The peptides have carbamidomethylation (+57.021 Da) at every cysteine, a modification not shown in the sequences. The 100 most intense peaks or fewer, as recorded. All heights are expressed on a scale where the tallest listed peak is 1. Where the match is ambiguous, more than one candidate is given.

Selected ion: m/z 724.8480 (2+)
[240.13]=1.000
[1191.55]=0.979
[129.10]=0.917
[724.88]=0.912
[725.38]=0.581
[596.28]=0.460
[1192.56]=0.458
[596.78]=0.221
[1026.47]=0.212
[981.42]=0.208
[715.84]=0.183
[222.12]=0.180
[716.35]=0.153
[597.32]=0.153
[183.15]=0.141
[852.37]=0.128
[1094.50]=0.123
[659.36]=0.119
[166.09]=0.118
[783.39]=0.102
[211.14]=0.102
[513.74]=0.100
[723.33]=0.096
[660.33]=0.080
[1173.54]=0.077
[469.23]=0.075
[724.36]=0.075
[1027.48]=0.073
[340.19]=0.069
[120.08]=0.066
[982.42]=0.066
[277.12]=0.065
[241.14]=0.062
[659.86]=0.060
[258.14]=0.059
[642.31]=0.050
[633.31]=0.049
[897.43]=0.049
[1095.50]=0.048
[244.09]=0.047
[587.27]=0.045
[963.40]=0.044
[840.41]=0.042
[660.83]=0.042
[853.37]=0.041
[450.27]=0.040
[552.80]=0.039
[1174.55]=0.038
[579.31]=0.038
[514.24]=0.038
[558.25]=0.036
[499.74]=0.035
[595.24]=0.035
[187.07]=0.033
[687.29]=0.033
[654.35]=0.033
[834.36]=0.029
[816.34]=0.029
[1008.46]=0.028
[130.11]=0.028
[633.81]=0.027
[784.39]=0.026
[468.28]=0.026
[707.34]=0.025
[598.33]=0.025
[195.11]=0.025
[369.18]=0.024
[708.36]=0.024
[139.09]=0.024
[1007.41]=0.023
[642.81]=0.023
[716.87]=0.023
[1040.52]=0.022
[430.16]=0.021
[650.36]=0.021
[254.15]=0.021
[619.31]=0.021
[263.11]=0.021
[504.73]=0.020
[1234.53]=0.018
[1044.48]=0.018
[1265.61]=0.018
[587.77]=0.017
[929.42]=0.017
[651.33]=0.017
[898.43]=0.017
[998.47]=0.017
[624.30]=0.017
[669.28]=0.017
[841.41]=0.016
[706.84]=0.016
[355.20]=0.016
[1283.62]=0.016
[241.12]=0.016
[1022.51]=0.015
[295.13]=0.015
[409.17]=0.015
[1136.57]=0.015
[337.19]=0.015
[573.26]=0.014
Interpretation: EKPLEEKGEGGEF
Estimated confidence: high, 99%
Modifications: none | Molecular formula: C63H97N15O24 | Calculated mass: 1447.6831 Da | Precursor error: -1.1 ppm | Backbone bonds with an ion: 9 of 12 | Organism: Homo sapiens
Matched peaks: 166.09 = y1, 295.13 = y2, 409.17 = y4, 595.24 = y6, 852.37 = y8, 981.42 = y9, 1094.50 = y10, 1191.55 = y11, 596.28 = y11^2, 660.33 = y12^2, 258.14 = b2, 355.20 = b3, 468.28 = b4, 597.32 = b5, 1040.52 = b9, 1283.62 = b12, 642.31 = b12^2, 277.12 = y2-H2O, 834.36 = y8-H2O, 963.40 = y9-H2O, 1173.54 = y11-H2O, 587.27 = y11-H2O^2, 240.13 = b2-H2O, 241.12 = b2-NH3, 337.19 = b3-H2O, 450.27 = b4-H2O, 579.31 = b5-H2O, 708.36 = b6-H2O, 1022.51 = b9-H2O, 1136.57 = b11-H2O, 1265.61 = b12-H2O, 633.31 = b12-H2O^2, 715.84 = precursor-H2O^2, 183.15 = internal-PL-CO, 187.07 = internal-GE, 211.14 = internal-PL, 244.09 = internal-GEG, 340.19 = internal-PLE, 469.23 = internal-PLEE, 654.35 = internal-PLEEKG, 120.08 = immonium F, 241.14 = b2-H2O+i, 587.77 = y11-H2O^2+i, 596.78 = y11^2+i, 598.33 = b5+i, 633.81 = b12-H2O^2+i, 642.81 = b12^2+i, 660.83 = y12^2+i, 716.35 = precursor-H2O^2+i, 853.37 = y8+i, 982.42 = y9+i, 1095.50 = y10+i, 1174.55 = y11-H2O+i, 1192.56 = y11+i

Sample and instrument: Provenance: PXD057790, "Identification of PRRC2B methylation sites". Material from Homo sapiens was analysed. Digest: chymotrypsin. Instrument: Q Exactive (fragmentation by HCD).